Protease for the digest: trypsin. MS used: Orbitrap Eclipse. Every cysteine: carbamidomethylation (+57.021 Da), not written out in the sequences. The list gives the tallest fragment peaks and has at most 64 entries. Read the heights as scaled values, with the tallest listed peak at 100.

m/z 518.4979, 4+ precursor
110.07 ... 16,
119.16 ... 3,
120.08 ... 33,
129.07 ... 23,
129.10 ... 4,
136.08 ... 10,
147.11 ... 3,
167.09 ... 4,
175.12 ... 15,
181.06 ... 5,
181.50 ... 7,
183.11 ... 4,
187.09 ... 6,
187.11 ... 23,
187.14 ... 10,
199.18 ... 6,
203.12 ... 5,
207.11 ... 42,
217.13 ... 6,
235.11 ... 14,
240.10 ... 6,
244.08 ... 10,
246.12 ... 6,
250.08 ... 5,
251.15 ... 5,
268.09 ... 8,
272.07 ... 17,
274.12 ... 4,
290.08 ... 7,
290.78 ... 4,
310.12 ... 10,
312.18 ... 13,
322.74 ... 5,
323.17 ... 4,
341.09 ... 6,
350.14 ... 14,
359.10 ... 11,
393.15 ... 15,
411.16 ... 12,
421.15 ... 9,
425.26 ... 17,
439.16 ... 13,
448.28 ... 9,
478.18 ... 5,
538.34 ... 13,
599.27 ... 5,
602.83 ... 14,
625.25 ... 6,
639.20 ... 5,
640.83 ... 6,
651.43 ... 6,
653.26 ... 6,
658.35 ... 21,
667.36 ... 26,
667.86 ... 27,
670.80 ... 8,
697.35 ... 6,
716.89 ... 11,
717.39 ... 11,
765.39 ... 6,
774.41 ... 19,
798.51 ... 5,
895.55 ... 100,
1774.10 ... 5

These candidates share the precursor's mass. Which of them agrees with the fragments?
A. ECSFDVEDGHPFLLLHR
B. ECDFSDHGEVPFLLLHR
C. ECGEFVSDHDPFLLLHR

Selected: A, ECSFDVEDGHPFLLLHR. Matches (b and y ions) = 14 for A, 11 for B and 9 for C.

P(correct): 99%
Marked peaks: 110.07: immonium H, 120.08: immonium F, 175.12: y1+, 207.11: internal SF-CO, 235.11: internal SF, 272.07: b2-H2O+, 290.08: b2+, 310.12: internal DGH, 312.18: y2+, 350.14: internal SFD, 359.10: b3-H2O+, 425.26: y3+, 439.16: internal EDGH, 448.28: y7++, 538.34: y4+, 602.83: y10++, 639.20: b5+, 651.43: y5+, 658.35: y11-H2O++, 667.36: y11++, 667.86: y11++ M+1, 716.89: y12++, 717.39: y12++ M+1, 765.39: y13-H2O++, 774.41: y13++, 798.51: y6+, 895.55: y7+